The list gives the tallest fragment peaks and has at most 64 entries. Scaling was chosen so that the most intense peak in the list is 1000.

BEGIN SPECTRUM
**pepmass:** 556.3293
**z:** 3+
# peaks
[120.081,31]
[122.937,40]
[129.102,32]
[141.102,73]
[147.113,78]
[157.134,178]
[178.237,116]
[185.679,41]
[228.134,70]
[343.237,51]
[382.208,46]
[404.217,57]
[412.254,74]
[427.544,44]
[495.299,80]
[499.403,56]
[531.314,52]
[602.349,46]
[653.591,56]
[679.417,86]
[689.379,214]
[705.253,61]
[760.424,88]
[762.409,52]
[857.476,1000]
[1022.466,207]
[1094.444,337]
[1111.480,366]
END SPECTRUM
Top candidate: AIINLATIPASATSPVK
Assignment confidence: 0.99
Mass error: -0.3 ppm
Matched intensity: 54%
Backbone bonds with an ion: 8 of 16
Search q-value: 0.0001
Protein: Zinc finger protein 91-like (LOC113507241, A0A7E5X0B4)
Observed mass: 1665.966 Da
Fragment ions: 129.102 y1-H2O | 147.113 y1 | 157.134 a2 | 228.134 int. IN | 343.237 y3 | 412.254 b4 | 531.314 y5 | 602.349 y6 | 679.417 b7-H2O | 689.379 y7 | 760.424 y8 | 857.476 y9

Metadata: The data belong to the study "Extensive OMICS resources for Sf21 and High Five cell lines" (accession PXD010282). Species in the dataset: Spodoptera frugiperda and Trichoplusia ni. Sample details: strain: High Five; material: cells; extract: tryptic peptides, high pH reversed-phase prefractionated; method: MaxQuant Andromeda peak list, HCD FTMS. Digestion: trypsin. Where isotope peaks gave a fragment's charge, it was converted to its singly charged m/z.